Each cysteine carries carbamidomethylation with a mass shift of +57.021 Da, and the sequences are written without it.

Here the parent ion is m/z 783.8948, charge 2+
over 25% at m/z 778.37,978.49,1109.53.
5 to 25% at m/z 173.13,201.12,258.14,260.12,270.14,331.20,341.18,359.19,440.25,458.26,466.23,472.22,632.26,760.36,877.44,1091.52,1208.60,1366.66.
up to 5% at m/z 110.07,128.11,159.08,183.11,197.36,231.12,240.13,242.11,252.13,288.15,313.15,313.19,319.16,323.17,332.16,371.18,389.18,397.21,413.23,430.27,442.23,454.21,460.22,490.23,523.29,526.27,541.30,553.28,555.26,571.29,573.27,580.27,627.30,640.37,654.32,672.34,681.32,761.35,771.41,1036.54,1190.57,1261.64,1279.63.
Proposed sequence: VTSAVMTVPTNFGDK
Confidence: almost certain, 99%
Modifications: none; Chemical formula: C68H111N17O23S; Theoretical neutral mass: 1565.7759 Da; Matched intensity: 87%; Taxon: Sordaria macrospora; Observed mass: 1565.775 Da
Peak assignments: 159.08 = internal-SA, 173.13 = a2, 183.11 = b2-H2O, 201.12 = b2, 231.12 = internal-VM, 240.13 = internal-SAV-H2O, 242.11 = internal-TSA-H2O, 258.14 = internal-SAV, 260.12 = internal-TSA, 270.14 = b3-H2O, 288.15 = b3, 313.15 = internal-PTN, 319.16 = y3, 331.20 = a4, 332.16 = internal-VMT, 341.18 = b4-H2O, 359.19 = b4, 389.18 = internal-SAVM, 430.27 = a5, 440.25 = b5-H2O, 458.26 = b5, 460.22 = internal-PTNF, 466.23 = y4, 555.26 = y10²⁺, 571.29 = b6-H2O, 580.27 = y5, 632.26 = internal-PTNFGD, 672.34 = b7-H2O, 681.32 = y6, 760.36 = y7-H2O, 761.35 = y7-NH3, 771.41 = b8-H2O, 778.37 = y7, 877.44 = y8, 978.49 = y9, 1091.52 = y10-H2O, 1109.53 = y10, 1208.60 = y11, 1279.63 = y12, 1366.66 = y13

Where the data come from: Sample origin: Sordaria macrospora. The sample: strain: R19027 (wild type); genotype: wild type; genome: PRJNA391581; material: mycelium; time: 7 days; medium: BMM liquid medium; method: trypsin digestion, pH 8. For digestion, trypsin was used.